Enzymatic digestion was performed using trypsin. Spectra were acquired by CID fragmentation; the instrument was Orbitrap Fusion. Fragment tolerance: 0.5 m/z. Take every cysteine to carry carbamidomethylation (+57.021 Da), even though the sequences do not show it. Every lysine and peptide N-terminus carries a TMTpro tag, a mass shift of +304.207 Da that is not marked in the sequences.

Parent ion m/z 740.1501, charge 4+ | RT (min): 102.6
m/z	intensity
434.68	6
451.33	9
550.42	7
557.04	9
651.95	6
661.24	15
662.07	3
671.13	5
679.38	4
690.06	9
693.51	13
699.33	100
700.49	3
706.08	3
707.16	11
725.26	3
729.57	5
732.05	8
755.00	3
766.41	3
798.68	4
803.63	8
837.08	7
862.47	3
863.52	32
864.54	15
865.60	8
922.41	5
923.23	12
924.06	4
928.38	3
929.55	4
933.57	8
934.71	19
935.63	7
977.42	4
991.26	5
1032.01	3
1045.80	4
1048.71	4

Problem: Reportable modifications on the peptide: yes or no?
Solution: No, none.

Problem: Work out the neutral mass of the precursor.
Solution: Neutral mass: 2956.571 Da; formula: (m/z − 1.00728) × 4.

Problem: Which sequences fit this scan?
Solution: {"MKPFPMEPYNHNPSEVK": "almost certain"}

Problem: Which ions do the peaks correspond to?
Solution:
451.33  y_1
550.42  y_2
679.38  y_3
766.41  y_4
863.52  y_5
1045.80  y_15^2
557.04  b_4^2
991.26  b_11^2
699.33  b_12^3
803.63  b_15^3
661.24  b_11^3 or y_3-18
864.54  y_5 M+1